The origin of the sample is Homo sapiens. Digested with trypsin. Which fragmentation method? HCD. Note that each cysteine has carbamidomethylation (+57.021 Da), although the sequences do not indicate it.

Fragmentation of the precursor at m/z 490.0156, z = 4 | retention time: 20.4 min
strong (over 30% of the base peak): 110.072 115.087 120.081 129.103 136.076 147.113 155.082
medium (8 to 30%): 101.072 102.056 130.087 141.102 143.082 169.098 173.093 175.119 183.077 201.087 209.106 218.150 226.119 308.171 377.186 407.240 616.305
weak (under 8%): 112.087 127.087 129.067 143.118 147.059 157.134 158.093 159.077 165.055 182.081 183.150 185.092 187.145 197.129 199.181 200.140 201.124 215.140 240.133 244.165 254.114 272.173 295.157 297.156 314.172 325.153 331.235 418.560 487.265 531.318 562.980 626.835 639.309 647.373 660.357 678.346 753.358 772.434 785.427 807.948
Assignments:
101.072  immonium Q
102.056  a1+
112.087  immonium R-NH3
129.103  y1-H2O+
130.087  y1-NH3+
147.113  y1+
173.093  a2+
183.077  b2-H2O+
200.140  y2-H2O+
201.087  b2+
201.124  y2-NH3+
218.150  y2+
254.114  b3-H2O+
314.172  internal LEA
325.153  b4-H2O+
331.235  y3+
531.318  y5+
660.357  y6+
772.434  y13++
807.948  y14++
Hits:
1. EAAAATQKRQELEAELAK, high
Precursor error: +2.9 ppm
From protein: Plectin (PLEC, Q15149)
Protein positions: 1879-1896
Measured neutral mass: 1956.033 Da